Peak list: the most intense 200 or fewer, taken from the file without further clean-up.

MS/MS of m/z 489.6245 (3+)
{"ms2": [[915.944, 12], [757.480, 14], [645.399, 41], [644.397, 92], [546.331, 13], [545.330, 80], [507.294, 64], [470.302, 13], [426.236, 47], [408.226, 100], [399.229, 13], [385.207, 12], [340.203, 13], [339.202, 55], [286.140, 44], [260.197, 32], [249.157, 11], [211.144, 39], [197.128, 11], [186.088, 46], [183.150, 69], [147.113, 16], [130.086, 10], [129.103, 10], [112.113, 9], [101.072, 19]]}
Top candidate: (+26.02)-ALQSVGQIVGEVLK
Estimated confidence: 0.90
PTMs: an acetaldehyde adduct on the N-terminus; Monoisotopic mass: 1465.8504 Da; Precursor mass error: +0.8 ppm; Share of listed intensity explained: 94%; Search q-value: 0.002; Protein's organism: Homo sapiens; Precursor neutral mass: 1465.852 Da; Stretches of unproven order: A1-L2, V5-Q7, G10-V12
Peaks accounted for: Q immonium = 101.072, y1-H2O = 129.103, y1-NH3 = 130.086, y1 = 147.113, a2 = 183.150, int(GQ) = 186.088, b2 = 211.144, y2 = 260.197, int(VGE) = 286.140, b3 = 339.202, b3 M+1 = 340.203, int(VGEV) = 385.207, b4-H2O = 408.226, b4 = 426.236, y4-H2O = 470.302, b5-H2O = 507.294, y5 = 545.330, y5 M+1 = 546.331, y6 = 644.397, y6 M+1 = 645.399, y7 = 757.480

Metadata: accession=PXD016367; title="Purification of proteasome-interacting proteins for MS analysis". organism=Homo sapiens. Experimental condition: strain: HCT116; material: cells; genotype: PSMD6-EGFP-3xFLAG knock-in (homozygous); treatment: formaldehyde cross-linking 0.2%; extract: anti-FLAG pull-down, FLAG peptide elution. Protease: trypsin. Precursors were fragmented using HCD; instrument: Q Exactive.